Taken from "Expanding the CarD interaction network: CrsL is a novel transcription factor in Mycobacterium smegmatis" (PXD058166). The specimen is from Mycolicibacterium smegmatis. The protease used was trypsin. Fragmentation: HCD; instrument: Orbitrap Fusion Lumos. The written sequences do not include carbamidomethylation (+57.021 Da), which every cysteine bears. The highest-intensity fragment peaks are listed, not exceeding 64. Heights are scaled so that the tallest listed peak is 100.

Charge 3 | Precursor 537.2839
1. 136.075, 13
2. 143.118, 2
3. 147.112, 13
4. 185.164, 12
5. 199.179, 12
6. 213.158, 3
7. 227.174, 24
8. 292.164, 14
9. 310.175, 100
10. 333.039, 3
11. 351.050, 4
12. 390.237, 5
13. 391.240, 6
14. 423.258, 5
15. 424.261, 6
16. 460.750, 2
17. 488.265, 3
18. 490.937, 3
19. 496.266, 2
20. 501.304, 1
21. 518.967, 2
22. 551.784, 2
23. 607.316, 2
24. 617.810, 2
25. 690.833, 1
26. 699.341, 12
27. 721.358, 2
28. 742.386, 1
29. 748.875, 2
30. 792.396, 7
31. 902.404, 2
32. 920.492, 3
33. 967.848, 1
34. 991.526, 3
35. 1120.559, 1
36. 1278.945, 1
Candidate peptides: {"LVYNEAKANFVEGR": "very strong, 99%"}
Mods: none; Formula: C72H112N20O22; Theoretical neutral mass: 1608.8260 Da; Error: +2.4 ppm; Intensity explained: 25%; Bond coverage: 9 of 13; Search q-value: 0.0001; Species: Mycolicibacterium smegmatis; Precursor neutral mass: 1608.830 Da; Stretches of unproven order: F10-R14
What each peak is:
  136.075 imm Y
  185.164 a2
  213.158 b2
  460.750 y8^2+
  496.266 y9^2+
  551.784 y10-18^2+
  607.316 y5
  617.810 y11^2+
  690.833 y12-17^2+
  699.341 y12^2+
  721.358 y6
  748.875 y13^2+
  792.396 y7
  920.492 y8
  991.526 y9
  1120.559 y10